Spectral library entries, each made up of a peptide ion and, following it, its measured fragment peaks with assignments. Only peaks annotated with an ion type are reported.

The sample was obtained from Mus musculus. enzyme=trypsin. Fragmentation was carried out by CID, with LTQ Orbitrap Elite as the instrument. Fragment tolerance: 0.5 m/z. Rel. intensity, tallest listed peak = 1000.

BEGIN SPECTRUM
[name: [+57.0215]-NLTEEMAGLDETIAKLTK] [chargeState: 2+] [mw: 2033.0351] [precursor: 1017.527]
Peak m/z | I | assignment
----- | ----- | -----
361.27 | 196 | y3
386.42 | 134 | b3
560.41 | 233 | y5
627.47 | 120 | b5-NH3
644.40 | 231 | b5
774.36 | 143 | y7
775.27 | 248 | b6
846.45 | 214 | b7
875.50 | 325 | y16 2+ or a8
886.37 | 99 | b8-NH3
903.61 | 1000 | y8 or b8
998.63 | 882 | b9-H2O
1188.70 | 735 | y11
1189.70 | 547 | y11 M+1
1259.83 | 709 | y12
1260.79 | 472 | y12 M+1
1361.82 | 110 | b12
1362.77 | 108 | b12 M+1
1390.96 | 251 | y13
1520.03 | 149 | y14
1750.06 | 124 | y16
1786.92 | 233 | b16
1787.75 | 115 | b16 M+1
END SPECTRUM
Confidence: 0.85